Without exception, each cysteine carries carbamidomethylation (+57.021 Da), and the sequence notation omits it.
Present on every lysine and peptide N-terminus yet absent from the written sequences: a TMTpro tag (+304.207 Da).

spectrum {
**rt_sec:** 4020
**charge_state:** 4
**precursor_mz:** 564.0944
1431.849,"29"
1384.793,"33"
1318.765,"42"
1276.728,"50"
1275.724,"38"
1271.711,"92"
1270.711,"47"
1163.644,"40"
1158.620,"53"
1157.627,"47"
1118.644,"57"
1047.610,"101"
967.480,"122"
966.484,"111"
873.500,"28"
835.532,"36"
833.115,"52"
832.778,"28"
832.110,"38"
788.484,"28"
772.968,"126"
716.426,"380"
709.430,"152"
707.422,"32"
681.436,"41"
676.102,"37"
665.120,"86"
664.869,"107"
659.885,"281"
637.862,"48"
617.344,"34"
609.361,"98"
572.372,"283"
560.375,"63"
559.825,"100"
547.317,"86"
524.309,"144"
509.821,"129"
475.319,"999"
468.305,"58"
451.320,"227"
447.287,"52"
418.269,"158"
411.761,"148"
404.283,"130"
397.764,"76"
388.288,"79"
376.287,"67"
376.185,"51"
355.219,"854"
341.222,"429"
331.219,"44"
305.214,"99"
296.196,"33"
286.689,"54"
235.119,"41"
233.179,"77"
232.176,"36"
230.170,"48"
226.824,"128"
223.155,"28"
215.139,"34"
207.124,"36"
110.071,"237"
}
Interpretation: VAPHILTVAPDLKDR (confident)
Calculated mass: 2252.3502 Da | Mass error: -0.7 ppm | Source protein: Aspartate aminotransferase (aspC, Q6MQ59) | Residues: 217-231 | Protein's organism: Bdellovibrio bacteriovorus
Ions assigned:
475.319 b2+
355.219 b4++
716.426 y10++
572.372 b3+
659.885 y9++
110.071 H immonium
418.269 y4++
709.430 b4+
411.761 b5++
524.309 y6++
404.283 b1+
509.821 b7-H2O++
772.968 y11++
1047.610 y6+
559.825 y7++
305.214 tag ion
609.361 y8++
376.287 a1+
468.305 b6++
1118.644 y7+
1318.765 y9+
681.436 a4+
235.119 int PH
207.124 int PH-CO
835.532 y4+
215.139 int LT
707.422 y10-H2O++
1431.849 y10+
873.500 int PDLKD

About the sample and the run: Organism: Bdellovibrio bacteriovorus HD100. Digestion protease: trypsin. The peptides were measured on Orbitrap Fusion Lumos.